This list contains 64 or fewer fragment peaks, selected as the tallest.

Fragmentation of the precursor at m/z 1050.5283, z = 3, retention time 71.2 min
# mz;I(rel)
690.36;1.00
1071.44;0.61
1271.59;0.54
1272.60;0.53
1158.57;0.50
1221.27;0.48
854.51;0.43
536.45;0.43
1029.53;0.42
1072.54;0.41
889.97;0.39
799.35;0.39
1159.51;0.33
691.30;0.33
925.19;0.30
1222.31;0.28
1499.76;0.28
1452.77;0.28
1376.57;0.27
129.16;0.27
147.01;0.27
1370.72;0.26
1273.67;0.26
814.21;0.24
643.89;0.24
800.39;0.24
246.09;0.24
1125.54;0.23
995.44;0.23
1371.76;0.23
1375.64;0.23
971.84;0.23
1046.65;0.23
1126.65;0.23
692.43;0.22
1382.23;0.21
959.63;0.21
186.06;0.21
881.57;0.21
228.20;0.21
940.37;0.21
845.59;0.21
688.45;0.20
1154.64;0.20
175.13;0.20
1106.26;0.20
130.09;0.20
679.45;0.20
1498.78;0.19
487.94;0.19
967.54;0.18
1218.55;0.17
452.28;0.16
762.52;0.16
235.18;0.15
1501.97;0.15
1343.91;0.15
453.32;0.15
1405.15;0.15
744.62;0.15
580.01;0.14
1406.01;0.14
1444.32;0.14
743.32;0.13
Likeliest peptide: SGEGM[+15.9949]GIRLDNASAFQGAVISPHYDSLLVK selected as M+1
Match probability: 55%
Not ruled out: SGEGM[+15.9949]GIRLDN[+0.9840]ASAFQGAVISPHYDSLLVK 25%; something else 20%
A deamidated peptide is hard to tell from a heavier isotope of the unmodified one.
Observed mass: 3148.563 Da (M+1 peak)
Explained peaks for the first candidate:
147.01 → y1
246.09 → y2
487.94 → y8++
536.45 → y9++
580.01 → y10++
688.45 → b14++
814.21 → y15++
854.51 → b17++
889.97 → b18++
940.37 → y26+++
1071.44 → y9
1072.54 → y9 isotope
1158.57 → y10
1159.51 → y10 isotope
1271.59 → y11
1272.60 → y11 isotope
1370.72 → y12
1371.76 → y12 isotope
1375.64 → b14
1498.78 → y14
1501.97 → b29++

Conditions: Digestion: trypsin. Spectra were acquired by HCD fragmentation; the instrument was Orbitrap Fusion. Fragment m/z values are accurate only to about 0.5.